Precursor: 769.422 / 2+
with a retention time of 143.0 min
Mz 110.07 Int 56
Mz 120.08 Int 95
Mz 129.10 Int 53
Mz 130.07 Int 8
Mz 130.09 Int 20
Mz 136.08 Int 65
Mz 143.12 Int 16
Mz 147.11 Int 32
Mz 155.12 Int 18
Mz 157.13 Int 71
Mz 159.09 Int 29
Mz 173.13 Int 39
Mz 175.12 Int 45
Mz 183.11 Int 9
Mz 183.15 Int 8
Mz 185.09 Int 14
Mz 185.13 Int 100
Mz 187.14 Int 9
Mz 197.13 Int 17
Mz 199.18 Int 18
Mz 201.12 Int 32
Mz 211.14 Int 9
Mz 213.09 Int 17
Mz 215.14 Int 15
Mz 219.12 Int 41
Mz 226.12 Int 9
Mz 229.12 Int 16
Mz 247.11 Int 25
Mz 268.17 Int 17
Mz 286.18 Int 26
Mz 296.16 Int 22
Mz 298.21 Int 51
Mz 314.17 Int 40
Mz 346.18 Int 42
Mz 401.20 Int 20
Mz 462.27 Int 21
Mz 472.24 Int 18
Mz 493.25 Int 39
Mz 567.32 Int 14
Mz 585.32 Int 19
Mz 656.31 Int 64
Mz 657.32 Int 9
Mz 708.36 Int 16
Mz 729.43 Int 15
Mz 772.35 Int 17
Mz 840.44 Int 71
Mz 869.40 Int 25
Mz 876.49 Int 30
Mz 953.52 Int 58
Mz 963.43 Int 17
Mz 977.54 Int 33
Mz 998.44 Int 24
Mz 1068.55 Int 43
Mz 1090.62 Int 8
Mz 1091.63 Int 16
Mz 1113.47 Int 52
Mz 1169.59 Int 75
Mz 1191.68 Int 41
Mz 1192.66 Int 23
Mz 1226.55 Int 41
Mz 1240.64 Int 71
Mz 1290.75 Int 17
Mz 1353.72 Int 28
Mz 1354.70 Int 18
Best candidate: AIIATDLALYFGNR - 0.99
Modifications: none
Molecular formula: C71H112N18O20
Theoretical neutral mass: 1536.8300 Da
Share of listed intensity explained: 53%
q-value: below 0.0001
Residues the ladder does not order: A1-I2, A8-L9, G12-N13
Ions assigned:
175.12 y1
346.18 y3
493.25 y4
656.31 y5
840.44 y7
953.52 y8
1068.55 y9
1169.59 y10
1240.64 y11
1353.72 y12
185.13 b2
298.21 b3
585.32 b6
1192.66 b11
567.32 b6-H2O
157.13 a2
201.12 internal DL-CO
229.12 internal DL
268.17 internal IAT-H2O
286.18 internal IAT
401.20 internal IATD
120.08 immonium F
136.08 immonium Y

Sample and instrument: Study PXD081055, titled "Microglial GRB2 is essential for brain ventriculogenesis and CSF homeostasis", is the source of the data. Source organism: Mus musculus. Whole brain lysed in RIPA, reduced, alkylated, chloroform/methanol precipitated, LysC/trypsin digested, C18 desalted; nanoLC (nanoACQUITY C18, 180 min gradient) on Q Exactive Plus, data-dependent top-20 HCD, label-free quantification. Proteolysis: trypsin. The mass spectrometer used was Q Exactive Plus, with HCD as the fragmentation method.